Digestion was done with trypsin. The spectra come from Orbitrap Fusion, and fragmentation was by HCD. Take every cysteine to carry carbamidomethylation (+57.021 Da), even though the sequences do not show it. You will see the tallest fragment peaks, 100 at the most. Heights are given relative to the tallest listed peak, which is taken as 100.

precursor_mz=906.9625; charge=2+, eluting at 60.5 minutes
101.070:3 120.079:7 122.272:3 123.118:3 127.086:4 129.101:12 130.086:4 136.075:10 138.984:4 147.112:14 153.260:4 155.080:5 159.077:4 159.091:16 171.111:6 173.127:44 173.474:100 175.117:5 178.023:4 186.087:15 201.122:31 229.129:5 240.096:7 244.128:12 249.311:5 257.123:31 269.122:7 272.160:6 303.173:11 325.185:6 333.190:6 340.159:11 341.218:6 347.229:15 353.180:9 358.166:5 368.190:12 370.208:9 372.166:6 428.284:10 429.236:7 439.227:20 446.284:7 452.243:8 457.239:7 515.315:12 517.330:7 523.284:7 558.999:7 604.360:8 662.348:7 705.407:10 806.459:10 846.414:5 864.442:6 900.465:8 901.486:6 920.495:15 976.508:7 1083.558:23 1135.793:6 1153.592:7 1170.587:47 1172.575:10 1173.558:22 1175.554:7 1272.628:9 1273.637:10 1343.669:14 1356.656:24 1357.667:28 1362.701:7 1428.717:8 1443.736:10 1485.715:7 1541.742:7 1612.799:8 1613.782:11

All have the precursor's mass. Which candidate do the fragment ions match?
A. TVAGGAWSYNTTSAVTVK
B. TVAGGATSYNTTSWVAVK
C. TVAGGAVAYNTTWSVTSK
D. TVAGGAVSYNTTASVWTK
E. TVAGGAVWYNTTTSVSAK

A, TVAGGAWSYNTTSAVTVK.

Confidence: confident, 99%
Assigned peaks: y1+ = 147.112 | y3+ = 347.229 | y5+ = 517.330 | y6+ = 604.360 | y7+ = 705.407 | y8+ = 806.459 | y9+ = 920.495 | y10+ = 1083.558 | y11+ = 1170.587 | y12+ = 1356.656 | y15+ = 1541.742 | y16+ = 1612.799 | b2+ = 201.122 | b3+ = 272.160 | b6+ = 457.239 | y1-H2O+ = 129.101 | y1-NH3+ = 130.086 | y4-H2O+ = 428.284 | y9-NH3++ = 452.243 | b5-H2O+ = 368.190 | b6-H2O+ = 439.227 | a2+ = 173.127 | internal SA = 159.077 | internal VA = 171.111 | internal AGG = 186.087 | internal AGGA = 257.123 | internal GGAW = 372.166 | immonium Y = 136.075 | immonium W = 159.091 | y12+ 13C = 1357.667